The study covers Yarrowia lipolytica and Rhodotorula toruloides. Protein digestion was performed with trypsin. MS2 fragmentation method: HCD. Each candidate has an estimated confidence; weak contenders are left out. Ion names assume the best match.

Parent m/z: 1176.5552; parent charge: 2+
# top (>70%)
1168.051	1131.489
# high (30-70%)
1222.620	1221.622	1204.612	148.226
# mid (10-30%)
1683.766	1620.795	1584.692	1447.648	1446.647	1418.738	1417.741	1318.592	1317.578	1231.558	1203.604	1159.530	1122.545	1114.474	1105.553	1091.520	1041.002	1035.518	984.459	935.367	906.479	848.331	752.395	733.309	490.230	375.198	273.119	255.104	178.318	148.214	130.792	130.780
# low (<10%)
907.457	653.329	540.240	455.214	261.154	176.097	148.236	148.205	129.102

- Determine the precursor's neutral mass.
  2351.096 Da, calculated as (m/z − 1.00728) × 2.

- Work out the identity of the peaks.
  y2 261.154, y3 375.198, y4 490.230, y6 733.309, y7 848.331, y8 935.367, y10 1131.489, y12 1317.578, y13 1446.647, b3 273.119, b9 906.479, b10 1035.518, b11 1122.545, b12 1221.622, b14 1417.741, y1-18 129.102, y10-17 1114.474, b3-18 255.104, b6-17 540.240, b7-17 653.329, b8-17 752.395, b12-18 1203.604, parent-17^2+ 1168.051, b12-18 iso1 1204.612, b12 iso1 1222.620, b14 iso1 1418.738, y13 iso1 1447.648

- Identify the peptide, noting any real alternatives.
  #1 GNTIGNIVHESVPVSDNEDNNK (0.99)